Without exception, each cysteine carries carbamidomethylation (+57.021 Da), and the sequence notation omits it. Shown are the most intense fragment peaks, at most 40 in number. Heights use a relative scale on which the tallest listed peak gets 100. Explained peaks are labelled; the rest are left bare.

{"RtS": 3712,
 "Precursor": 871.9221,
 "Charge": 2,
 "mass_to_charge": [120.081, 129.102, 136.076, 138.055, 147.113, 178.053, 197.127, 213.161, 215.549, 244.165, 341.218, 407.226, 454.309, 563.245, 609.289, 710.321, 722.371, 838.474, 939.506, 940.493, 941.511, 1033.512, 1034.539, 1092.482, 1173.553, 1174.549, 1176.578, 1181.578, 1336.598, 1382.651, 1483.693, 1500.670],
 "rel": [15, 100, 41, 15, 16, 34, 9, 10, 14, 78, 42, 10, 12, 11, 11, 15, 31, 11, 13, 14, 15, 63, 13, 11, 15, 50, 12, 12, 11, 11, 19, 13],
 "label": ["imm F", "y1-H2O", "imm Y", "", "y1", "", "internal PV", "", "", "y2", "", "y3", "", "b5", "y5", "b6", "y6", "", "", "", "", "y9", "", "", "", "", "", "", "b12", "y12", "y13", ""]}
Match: KMTSN(deam)FPVDLSDYPK
Estimated confidence: 95%
Calculated monoisotopic mass: 1741.8233 Da
Error: +3.6 ppm
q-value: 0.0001
Source protein: Apolipoprotein B-100 (APOB, P04114)
Residues: 1188-1202
Organism: Homo sapiens
Measured neutral mass: 1741.830 Da
Residues whose order the peaks leave open: K1-M2, S4-N5, P7-D9, S11-D12

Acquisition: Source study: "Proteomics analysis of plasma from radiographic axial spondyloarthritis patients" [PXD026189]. The analysed material came from Homo sapiens. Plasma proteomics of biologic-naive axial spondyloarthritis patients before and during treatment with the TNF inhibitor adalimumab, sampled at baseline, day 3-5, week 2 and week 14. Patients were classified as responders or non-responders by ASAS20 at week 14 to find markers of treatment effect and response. Recorded for this sample: material: depleted plasma; treatment: adalimumab; clinical group: axial spondyloarthritis, responder. Proteins were cut into peptides with trypsin. For these measurements the instrument was Q Exactive HF.